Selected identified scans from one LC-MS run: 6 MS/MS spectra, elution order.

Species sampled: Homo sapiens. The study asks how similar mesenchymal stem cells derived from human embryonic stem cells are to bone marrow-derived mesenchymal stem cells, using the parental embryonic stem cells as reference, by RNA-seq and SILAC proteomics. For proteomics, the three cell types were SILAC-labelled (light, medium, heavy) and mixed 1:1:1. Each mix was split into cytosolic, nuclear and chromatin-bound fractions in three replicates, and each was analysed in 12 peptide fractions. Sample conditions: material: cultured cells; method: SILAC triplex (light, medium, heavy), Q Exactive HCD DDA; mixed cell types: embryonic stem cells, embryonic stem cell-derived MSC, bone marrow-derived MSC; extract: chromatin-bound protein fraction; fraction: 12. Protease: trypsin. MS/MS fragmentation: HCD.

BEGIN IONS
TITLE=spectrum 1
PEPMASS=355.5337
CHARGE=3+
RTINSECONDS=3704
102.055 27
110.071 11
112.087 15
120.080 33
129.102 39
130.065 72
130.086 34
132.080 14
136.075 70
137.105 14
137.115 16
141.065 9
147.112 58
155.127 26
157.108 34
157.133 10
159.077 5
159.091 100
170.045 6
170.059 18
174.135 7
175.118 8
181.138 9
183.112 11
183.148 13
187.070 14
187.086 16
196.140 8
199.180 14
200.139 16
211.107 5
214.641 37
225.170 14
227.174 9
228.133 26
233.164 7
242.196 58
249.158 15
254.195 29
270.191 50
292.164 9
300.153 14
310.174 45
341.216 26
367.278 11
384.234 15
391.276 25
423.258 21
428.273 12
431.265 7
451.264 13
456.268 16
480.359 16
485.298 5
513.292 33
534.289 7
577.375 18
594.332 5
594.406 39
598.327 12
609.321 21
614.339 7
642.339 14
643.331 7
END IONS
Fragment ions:
147.112,y(1) +K
310.174,y(2) +Y
423.258,y(3) +L
609.321,y(5) +GE
270.191,b(2) +RI
456.268,b(3) +W
513.292,b(4) +G
642.339,b(5) +E
129.102,y(1)-H2O
130.086,y(1)-NH3
292.164,y(2)-H2O
534.289,y(4)-H2O
242.196,a(2)
428.273,a(3)
485.298,a(4)
614.339,a(5)
300.153,internal GEL
102.055,Imm-E
112.087,Imm-R-NH3
136.075,Imm-Y
159.091,Imm-W
Interpretation: RIWGELYK (near certain)

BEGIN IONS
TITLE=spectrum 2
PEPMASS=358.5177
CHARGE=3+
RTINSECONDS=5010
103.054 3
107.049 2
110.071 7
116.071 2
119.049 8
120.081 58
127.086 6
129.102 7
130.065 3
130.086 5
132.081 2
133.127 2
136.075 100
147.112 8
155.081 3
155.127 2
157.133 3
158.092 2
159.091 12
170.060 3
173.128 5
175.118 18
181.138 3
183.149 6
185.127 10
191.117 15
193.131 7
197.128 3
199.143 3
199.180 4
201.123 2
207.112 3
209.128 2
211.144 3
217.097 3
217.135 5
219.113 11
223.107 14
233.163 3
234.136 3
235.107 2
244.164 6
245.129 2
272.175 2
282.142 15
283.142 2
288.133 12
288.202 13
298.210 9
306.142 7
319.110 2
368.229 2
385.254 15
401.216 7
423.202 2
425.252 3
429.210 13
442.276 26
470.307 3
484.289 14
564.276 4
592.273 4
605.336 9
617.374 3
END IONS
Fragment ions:
175.118,y(1) +R
288.202,y(2) +L
385.254,y(3) +P
193.131,y(3)++
442.276,y(4) +G
605.336,y(5) +Y
219.113,b(2) +AF
306.142,b(3) +S
158.092,y(1)-NH3
368.229,y(3)-NH3
425.252,y(4)-NH3
288.133,b(3)-H2O
191.117,a(2)
127.086,internal GP-CO
155.081,internal GP
183.149,internal PL-CO
207.112,internal FS-CO
211.144,internal PL
217.097,internal FS-H2O
235.107,internal FS
120.081,Imm-F
136.075,Imm-Y
Interpretation: AFSYYGPLR (near certain)

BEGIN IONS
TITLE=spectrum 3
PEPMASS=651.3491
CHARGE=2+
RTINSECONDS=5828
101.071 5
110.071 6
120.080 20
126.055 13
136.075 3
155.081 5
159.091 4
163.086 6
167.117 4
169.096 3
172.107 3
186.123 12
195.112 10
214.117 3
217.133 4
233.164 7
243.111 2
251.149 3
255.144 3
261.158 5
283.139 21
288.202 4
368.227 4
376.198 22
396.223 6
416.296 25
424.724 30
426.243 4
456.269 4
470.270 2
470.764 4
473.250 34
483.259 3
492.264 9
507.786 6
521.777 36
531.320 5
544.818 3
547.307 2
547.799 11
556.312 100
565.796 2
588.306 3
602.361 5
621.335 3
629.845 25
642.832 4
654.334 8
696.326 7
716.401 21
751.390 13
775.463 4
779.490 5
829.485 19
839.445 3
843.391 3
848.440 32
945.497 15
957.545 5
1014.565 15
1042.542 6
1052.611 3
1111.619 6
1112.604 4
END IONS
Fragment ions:
416.296,y(3) +LRK
531.320,y(4) +D
602.361,y(5) +A
716.401,y(6) +N
829.485,y(7) +L
957.545,y(8) +Q
1014.565,y(9) +G
507.786,y(9)++
1111.619,y(10) +P
556.312,y(10)++
470.270,y(8)-H2O++
470.764,y(8)-NH3++
547.307,y(10)-H2O++
547.799,y(10)-NH3++
163.086,a(1)
642.832,parent-NH3++
283.139,internal PGQ
396.223,internal PGQL
101.071,Imm-Q
120.080,Imm-F
Interpretation: [+43.0058]-FPGQLNADLRK (near certain)

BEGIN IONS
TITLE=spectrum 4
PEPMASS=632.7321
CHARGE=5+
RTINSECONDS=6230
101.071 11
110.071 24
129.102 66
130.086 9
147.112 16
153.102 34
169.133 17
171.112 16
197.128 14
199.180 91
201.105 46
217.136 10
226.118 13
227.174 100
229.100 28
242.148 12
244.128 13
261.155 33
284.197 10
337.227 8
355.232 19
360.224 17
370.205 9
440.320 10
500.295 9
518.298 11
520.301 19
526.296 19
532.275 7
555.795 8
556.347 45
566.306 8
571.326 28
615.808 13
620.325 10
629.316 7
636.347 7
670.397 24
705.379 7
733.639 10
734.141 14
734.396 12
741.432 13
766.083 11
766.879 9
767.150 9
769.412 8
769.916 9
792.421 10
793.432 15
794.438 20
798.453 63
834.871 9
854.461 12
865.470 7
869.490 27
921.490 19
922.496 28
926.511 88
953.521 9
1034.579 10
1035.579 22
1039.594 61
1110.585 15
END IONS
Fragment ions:
147.112,y(1) +K
261.155,y(2) +N
360.224,y(3) +V
556.347,y(5) +PV
1110.585,y(10)
555.795,y(10)++
769.412,y(14)++
854.461,y(16)++ +GI
953.521,y(18)++ +PT
229.100,b(2) +PM
129.102,y(1)-H2O
130.086,y(1)-NH3
244.128,y(2)-NH3
201.105,a(2)
101.071,Imm-Q
110.071,Imm-H
769.916,y(14)++ isotope
Interpretation: PMLEWAHGGFKPTGIEGLKPNNTQPVVNK (very likely)

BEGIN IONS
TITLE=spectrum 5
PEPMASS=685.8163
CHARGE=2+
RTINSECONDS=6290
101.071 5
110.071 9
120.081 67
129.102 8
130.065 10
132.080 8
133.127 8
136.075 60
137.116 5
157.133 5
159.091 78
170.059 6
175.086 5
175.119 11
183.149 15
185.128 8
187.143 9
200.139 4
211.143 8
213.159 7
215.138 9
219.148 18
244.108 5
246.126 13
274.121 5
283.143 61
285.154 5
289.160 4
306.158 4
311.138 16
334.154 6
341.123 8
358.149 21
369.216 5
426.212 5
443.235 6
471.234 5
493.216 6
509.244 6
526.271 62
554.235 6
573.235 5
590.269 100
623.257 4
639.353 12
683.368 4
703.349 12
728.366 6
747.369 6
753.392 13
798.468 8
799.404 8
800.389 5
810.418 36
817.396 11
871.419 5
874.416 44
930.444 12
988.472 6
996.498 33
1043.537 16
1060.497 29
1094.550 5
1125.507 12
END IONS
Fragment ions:
175.119,y(1) +R
289.160,y(2) +N
493.216,y(4) +GM[+15.9949]
590.269,y(5) +P
703.349,y(6) +L
817.396,y(7) +N
874.416,y(8) +G
1060.497,y(9) +W
311.138,b(2) +YF
554.235,b(4) +WG
526.271,y(5)-CH4SO
639.353,y(6)-CH4SO
753.392,y(7)-CH4SO
810.418,y(8)-CH4SO
996.498,y(9)-CH4SO
283.143,a(2)
183.149,internal LP-CO
211.143,internal LP
244.108,internal WG
285.154,internal GNL
306.158,internal FW-CO
334.154,internal FW
358.149,internal WGN
471.234,internal WGNL
120.081,Imm-F
136.075,Imm-Y
159.091,Imm-W
Interpretation: YFWGNLPGM[+15.9949]NR (near certain)

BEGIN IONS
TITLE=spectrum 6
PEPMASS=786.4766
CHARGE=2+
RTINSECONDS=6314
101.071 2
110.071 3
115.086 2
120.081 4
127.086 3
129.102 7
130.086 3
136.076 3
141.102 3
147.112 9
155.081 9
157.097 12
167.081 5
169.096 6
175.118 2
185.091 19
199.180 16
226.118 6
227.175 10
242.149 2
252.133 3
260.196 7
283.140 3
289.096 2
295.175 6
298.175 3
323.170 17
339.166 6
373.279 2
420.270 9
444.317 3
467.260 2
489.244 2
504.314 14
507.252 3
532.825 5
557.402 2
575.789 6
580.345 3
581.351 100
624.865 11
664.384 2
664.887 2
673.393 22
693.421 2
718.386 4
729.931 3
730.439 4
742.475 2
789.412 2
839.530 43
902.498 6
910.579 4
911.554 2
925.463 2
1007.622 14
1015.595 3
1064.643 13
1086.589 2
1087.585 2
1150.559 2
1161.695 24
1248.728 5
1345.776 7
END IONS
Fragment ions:
147.112,y(1) +K
260.196,y(2) +L
373.279,y(3) +L
444.317,y(4) +A
557.402,y(5) +I
742.475,y(7) +GQ
839.530,y(8) +P
420.270,y(8)++
1007.622,y(10) +PA
504.314,y(10)++
1064.643,y(11) +G
532.825,y(11)++
1161.695,y(12) +P
581.351,y(12)++
1248.728,y(13) +S
624.865,y(13)++
1345.776,y(14) +P
673.393,y(14)++
729.931,y(15)++ +L
227.175,b(2) +LL
129.102,y(1)-H2O
130.086,y(1)-NH3
664.384,y(14)-H2O++
199.180,a(2)
127.086,internal PG-CO
141.102,internal PA-CO
155.081,internal PG
157.097,internal PS-CO
167.081,internal PS-H2O
169.096,internal PA
185.091,internal PS
226.118,internal GPA
242.149,internal QI
252.133,internal PGP
283.140,internal PGQ
298.175,internal LPS
323.170,internal PGPA
339.166,internal PSPG
467.260,internal PGQIA
507.252,internal PSPGPA
580.345,internal PGQIAL
101.071,Imm-Q
664.887,y(14)-H2O++ isotope
730.439,y(15)++ isotope
Interpretation: LLPSPGPAPGQIALLK (near certain)